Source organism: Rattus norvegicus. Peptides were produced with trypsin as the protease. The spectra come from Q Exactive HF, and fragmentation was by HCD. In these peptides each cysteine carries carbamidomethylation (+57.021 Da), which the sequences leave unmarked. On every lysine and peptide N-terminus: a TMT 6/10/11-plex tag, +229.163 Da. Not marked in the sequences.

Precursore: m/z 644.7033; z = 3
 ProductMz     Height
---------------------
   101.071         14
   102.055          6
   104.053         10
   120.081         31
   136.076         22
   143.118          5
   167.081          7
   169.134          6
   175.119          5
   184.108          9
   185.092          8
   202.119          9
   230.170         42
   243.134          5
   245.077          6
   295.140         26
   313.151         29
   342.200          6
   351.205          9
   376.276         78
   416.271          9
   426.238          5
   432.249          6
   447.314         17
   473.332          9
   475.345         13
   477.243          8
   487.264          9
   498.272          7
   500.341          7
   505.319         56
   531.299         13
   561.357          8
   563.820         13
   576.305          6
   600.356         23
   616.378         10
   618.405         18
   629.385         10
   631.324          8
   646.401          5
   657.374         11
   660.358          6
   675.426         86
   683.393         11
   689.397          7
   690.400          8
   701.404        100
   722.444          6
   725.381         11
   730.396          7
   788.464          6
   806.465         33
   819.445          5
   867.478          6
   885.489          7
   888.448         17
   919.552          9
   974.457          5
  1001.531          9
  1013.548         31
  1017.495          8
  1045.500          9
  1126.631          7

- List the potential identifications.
  EQLTPSQLMGLEK
Certainty: 0.99

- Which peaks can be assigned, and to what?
  376.276 is y1, 505.319 is y2, 618.405 is y3, 675.426 is y4, 806.465 is y5, 919.552 is y6, 600.356 is b3, 701.404 is b4, 885.489 is b6, 1013.548 is b7, 1126.631 is b8, 683.393 is b4-H2O, 867.478 is b6-H2O, 167.081 is PS-H2O internal, 185.092 is PS internal, 243.134 is LE internal, 295.140 is PSQ-H2O internal, 313.151 is PSQ internal, 426.238 is PSQL internal, 101.071 is imm(Q), 102.055 is imm(E), 104.053 is imm(M), 230.170 is intact tag

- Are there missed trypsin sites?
  Zero missed sites.

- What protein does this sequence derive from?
  Transcription factor A, mitochondrial (Tfam, Q91ZW1), residues 118 to 130.

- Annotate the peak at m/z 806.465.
  That peak, m/z 806.465, is y5: the last 5 residues (MGLEK), charge 1+.